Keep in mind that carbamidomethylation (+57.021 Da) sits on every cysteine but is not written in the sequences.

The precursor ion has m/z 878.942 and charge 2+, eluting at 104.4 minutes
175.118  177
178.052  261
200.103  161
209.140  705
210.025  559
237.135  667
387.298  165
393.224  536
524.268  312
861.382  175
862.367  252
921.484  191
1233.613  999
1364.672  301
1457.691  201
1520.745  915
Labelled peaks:
y1 +R	175.118
y9	921.484
y12 +PSQ	1233.613
y13 +M	1364.672
y15 +GV	1520.745
b2 +HV	237.135
b4 +GV	393.224
b5 +M	524.268
a2	209.140
int. GAA	200.103
Possible sequences:
- HVGVMPSQGAAALSEFR, probability 0.90
Mods: none; Calculated monoisotopic mass: 1755.8726 Da; Protein: UDP-N-acetylmuramate--L-alanyl-gamma-D-glutamyl-meso-2,6-diaminoheptandioate ligase (mpl, Q9HX07); Location: 293-309; Residues the ladder does not order: H1-V2, G3-V4, P6-Q8, G9-F16

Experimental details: The sample derives from Pseudomonas aeruginosa PAO1. Conditions of this sample: strain: PAO1; material: cell lysate; medium: iron-starvation medium. Proteolytic enzyme: trypsin. Recorded on Q Exactive.